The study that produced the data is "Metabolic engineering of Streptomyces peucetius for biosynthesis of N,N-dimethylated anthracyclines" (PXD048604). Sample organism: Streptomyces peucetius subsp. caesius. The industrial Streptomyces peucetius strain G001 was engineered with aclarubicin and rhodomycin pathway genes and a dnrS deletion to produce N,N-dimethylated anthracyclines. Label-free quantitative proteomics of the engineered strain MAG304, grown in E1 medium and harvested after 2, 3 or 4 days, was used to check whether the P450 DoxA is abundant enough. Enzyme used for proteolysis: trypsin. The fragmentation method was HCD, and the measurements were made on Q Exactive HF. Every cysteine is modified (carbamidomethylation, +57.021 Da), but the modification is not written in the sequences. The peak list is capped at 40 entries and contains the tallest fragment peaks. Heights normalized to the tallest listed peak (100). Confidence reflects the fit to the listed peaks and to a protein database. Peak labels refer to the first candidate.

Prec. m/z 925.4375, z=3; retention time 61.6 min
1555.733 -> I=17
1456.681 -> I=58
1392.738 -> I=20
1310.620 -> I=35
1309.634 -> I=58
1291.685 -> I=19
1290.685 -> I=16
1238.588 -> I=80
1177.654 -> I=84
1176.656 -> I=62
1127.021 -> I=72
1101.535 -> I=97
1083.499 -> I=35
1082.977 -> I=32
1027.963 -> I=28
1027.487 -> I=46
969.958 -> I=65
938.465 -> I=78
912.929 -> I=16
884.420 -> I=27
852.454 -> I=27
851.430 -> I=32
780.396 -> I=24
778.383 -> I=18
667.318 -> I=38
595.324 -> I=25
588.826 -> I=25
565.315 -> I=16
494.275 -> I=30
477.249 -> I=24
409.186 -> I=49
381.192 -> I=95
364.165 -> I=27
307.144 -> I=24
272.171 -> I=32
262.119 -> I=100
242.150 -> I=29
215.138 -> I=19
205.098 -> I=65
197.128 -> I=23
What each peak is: y6 = 667.318 | y7 +I = 780.396 | y8 +A = 851.430 | y9 +S = 938.465 | y10 +Y = 1101.535 | y11 +H = 1238.588 | y12 +A = 1309.634 | y13 +F = 1456.681 | y14²⁺ +V = 778.383 | y16²⁺ +PD = 884.420 | y17²⁺ +G = 912.929 | y19²⁺ +GG = 969.958 | y20²⁺ +D = 1027.487 | y22²⁺ +AQ = 1127.021 | b2 +GF = 205.098 | b3 +G = 262.119 | b4 +F = 409.186 | y21-NH3²⁺ = 1082.977 | a4 = 381.192
Proposed sequence: GFGFIAQDGGGPDVFAHYSAINSSGFR 0.99
Formula: C126H176N34O38; Explained intensity: 63%; Cleavages seen: 17 of 26; Stretches of unproven order: G1-F2, A6-Q7, P12-D13, N22-R27